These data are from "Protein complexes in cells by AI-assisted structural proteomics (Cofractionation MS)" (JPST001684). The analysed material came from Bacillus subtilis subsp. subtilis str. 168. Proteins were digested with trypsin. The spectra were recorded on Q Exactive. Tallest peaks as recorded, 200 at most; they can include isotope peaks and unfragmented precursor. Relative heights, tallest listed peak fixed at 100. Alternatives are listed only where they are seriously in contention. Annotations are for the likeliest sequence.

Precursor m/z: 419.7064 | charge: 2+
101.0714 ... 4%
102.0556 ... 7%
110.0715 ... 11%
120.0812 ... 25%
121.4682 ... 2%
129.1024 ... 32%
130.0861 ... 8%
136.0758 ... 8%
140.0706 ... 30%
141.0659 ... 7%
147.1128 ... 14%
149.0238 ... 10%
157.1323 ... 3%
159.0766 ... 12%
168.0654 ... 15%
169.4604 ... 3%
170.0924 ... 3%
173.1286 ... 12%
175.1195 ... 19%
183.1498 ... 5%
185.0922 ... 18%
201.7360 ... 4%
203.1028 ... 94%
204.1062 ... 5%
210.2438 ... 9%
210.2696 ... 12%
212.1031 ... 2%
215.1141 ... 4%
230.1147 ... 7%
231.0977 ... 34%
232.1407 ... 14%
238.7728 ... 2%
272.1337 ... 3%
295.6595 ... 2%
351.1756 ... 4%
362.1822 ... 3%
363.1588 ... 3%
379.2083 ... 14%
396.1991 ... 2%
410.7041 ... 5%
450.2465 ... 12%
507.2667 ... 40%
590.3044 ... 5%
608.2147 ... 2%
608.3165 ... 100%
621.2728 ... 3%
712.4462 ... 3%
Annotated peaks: 102.0556 is imm(E); 120.0812 is imm(F); 141.0659 is internal TG-H2O; 159.0766 is internal TG; 175.1195 is y(1); 203.1028 is a(2); 204.1062 is a(2) 13C; 212.1031 is internal TGA-H2O; 215.1141 is y(2)-NH3; 230.1147 is internal TGA; 231.0977 is b(2); 232.1407 is y(2); 295.6595 is y(6)-H2O²⁺; 362.1822 is y(3)-NH3; 379.2083 is y(3); 410.7041 is precursor-H2O²⁺; 450.2465 is y(4); 507.2667 is y(5); 590.3044 is y(6)-H2O; 608.3165 is y(6)
Sequence: TETGAFGR
Confidence in the match: 0.99
Runners-up: none in contention
Modified residues: none; Chemical formula: C35H55N11O13; Calculated mass: 837.3981 Da; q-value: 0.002; Protein: Enolase (eno, P37869); Location: 27-34